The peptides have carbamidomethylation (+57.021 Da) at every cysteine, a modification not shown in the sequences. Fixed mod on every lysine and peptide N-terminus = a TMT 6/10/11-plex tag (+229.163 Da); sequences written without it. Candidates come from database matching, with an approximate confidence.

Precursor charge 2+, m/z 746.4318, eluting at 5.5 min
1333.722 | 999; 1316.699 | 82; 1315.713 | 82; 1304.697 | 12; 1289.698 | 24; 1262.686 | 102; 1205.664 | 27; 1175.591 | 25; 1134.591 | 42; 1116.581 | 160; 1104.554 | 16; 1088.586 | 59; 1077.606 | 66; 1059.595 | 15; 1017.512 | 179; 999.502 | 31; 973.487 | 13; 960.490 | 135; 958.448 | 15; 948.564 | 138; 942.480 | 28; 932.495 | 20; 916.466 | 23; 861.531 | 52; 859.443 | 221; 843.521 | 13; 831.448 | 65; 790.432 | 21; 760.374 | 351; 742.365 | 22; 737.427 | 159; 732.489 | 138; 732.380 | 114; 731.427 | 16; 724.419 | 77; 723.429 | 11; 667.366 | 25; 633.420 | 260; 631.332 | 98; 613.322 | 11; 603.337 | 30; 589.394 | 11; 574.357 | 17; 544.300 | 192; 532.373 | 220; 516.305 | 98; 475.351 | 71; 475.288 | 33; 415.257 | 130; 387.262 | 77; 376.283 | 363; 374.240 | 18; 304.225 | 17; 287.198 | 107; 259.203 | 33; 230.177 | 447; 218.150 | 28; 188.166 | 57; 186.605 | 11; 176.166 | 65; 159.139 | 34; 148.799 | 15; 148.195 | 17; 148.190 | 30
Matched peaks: 376.283 y1, 475.351 y2, 532.373 y3, 633.420 y4, 732.489 y5, 861.531 y6, 948.564 y7, 1077.606 y8, 1205.664 y9, 603.337 y9(2+), 287.198 b1, 415.257 b2, 544.300 b3, 631.332 b4, 760.374 b5, 859.443 b6, 960.490 b7, 1017.512 b8, 1116.581 b9, 843.521 y6-18, 1059.595 y8-18, 613.322 b4-18, 742.365 b5-18, 942.480 b7-18, 999.502 b8-18, 259.203 a1, 387.262 a2, 516.305 a3, 732.380 a5, 831.448 a6, 932.495 a7, 1088.586 a9, 737.427 prec-18(2+)
Proposed sequence: GQESEVTGVK
Estimated confidence: very high
Mods: only the fixed ones
Elemental formula: C58[13C]8H112N14[15N]2O22
Calculated monoisotopic mass: 1490.8346 Da
Matched intensity: 61%
Bonds covered: 9 of 9
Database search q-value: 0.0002
Protein match: Elongation factor G (fusA, P0A6N0)
Protein positions: 644-653
Species: Escherichia coli
Order not fixed by the main ion series: none

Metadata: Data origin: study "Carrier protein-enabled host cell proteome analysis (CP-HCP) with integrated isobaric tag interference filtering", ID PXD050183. Taxonomy: Escherichia coli. DH5-alpha E. coli grown in LB, lysed, trypsin-digested, TMT-labelled and multiplexed with varying carrier proteome and BSA; analysed on Orbitrap Fusion by data-dependent MS2 or SPS-MS3 with real-time search. The digest was prepared with trypsin. Mass spectrometer: Orbitrap Fusion. Fragmentation method: HCD.